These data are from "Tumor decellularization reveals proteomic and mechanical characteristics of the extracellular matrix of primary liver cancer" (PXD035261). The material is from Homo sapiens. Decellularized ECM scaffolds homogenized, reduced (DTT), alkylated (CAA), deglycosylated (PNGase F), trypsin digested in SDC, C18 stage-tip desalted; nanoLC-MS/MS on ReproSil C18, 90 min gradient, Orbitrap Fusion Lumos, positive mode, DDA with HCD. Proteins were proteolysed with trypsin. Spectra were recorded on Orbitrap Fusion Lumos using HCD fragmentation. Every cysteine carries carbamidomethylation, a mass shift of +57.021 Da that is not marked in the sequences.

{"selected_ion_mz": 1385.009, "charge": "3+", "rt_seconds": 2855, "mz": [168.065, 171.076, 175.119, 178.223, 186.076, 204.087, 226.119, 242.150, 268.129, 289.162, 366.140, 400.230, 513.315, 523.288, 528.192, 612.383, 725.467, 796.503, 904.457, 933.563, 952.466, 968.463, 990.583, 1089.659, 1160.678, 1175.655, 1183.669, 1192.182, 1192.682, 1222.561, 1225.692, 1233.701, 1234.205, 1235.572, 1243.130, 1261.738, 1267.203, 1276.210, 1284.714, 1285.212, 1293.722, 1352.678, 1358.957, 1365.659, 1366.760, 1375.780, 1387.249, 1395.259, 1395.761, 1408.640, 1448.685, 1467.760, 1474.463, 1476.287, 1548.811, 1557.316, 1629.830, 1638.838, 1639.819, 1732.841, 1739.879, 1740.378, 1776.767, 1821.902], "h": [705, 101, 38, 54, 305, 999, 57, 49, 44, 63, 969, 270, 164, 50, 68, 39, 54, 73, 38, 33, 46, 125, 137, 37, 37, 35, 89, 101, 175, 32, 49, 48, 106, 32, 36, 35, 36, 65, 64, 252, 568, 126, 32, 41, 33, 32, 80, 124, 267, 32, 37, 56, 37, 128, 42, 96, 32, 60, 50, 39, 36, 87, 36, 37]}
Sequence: QLINALQIN(+1768.64)NTAVGHALVLPAGR as its M+1 isotope (high, 90%)
Chemical formula: C173H291N37O79
Monoisotopic mass: 4150.9891 Da
Share of listed intensity explained: 72%
From protein: Collagen alpha-3(VI) chain (COL6A3, P12111)
Species: Homo sapiens
Measured neutral mass: 4152.005 Da (M+1 peak)
Stretches of unproven order: Q1-L2, I3-N9, T11-A12, P20-G22
Marked peaks:
HexNAc oxonium: 204.087
HexHexNAc oxonium: 366.140
HexNAc-2H2O oxonium: 168.065
Y1++: 1293.722
HexNAc-H2O oxonium: 186.076
y4: 400.230
Y2++ isotope: 1395.761
Y0++ isotope: 1192.682
y5: 513.315
y10: 990.583
Y3++: 1476.287
Y2++: 1395.259
Y0++: 1192.182
Y4++: 1557.316
y8: 796.503
Hex2HexNAc oxonium: 528.192
internal-PAG: 226.119
y7: 725.467
b5-NH3: 523.288
b2: 242.150
y6: 612.383
y1: 175.119
y11: 1089.659
y13: 1261.738
y9: 933.563
Y1+Fuc++: 1366.760
y14: 1375.780